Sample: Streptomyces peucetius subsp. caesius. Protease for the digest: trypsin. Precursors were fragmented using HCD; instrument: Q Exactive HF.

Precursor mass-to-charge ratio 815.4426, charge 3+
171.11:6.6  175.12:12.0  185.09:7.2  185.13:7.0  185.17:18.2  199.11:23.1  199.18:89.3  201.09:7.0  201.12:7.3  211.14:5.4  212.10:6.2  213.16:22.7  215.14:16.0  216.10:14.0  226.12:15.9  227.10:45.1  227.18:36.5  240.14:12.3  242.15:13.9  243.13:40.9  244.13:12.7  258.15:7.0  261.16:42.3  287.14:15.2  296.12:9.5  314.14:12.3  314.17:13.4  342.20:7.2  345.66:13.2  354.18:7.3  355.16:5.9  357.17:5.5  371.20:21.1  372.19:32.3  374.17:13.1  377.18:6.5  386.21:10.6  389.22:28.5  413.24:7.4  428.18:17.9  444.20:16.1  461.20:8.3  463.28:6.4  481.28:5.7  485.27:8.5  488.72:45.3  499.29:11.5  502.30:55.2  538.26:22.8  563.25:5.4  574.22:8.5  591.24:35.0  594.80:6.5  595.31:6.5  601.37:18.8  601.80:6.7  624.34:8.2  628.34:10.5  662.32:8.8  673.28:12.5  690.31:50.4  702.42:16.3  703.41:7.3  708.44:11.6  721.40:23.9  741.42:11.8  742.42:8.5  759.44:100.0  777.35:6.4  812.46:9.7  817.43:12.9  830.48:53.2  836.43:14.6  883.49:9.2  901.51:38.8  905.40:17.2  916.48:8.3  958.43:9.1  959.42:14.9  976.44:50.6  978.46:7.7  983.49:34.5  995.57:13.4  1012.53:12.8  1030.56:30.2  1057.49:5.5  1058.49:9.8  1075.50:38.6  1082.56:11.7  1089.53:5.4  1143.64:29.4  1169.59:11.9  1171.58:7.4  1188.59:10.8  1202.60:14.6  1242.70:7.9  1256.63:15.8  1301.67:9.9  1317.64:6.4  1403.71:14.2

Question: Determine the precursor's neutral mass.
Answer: The neutral mass is 2443.306 Da, from (m/z − 1.00728) × 3.

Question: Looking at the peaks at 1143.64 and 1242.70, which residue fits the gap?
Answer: The spacing of 99.06 matches valine (V), whose residue mass is 99.07.

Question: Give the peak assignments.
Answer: 261.16 (y(2)), 389.22 (y(3)), 502.30 (y(4)), 601.37 (y(5)), 702.42 (y(6)), 759.44 (y(7)), 830.48 (y(8)), 901.51 (y(9)), 1030.56 (y(10)), 1143.64 (y(11)), 1242.70 (y(12)), 721.40 (y(14)^2+), 227.18 (b(2)), 916.48 (b(8)), 1202.60 (b(11)), 1301.67 (b(12)), 244.13 (y(2)-17), 372.19 (y(3)-17), 485.27 (y(4)-17), 741.42 (y(7)-18), 742.42 (y(7)-17), 812.46 (y(8)-18), 883.49 (y(9)-18), 1012.53 (y(10)-18), 199.18 (a(2)), 240.14 (int. GTV-18), 258.15 (int. GTV), 287.14 (int. SQA), 314.17 (int. LEA), 342.20 (int. VLE), 377.18 (int. NYV), 386.21 (int. VSQA), 413.24 (int. AVLE), 428.18 (int. PSEN), 591.24 (int. PSENY), 690.31 (int. PSENYV)

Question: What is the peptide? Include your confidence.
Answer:
  LIPSENYVSQAVLEAAGTVLQNK, probability 0.99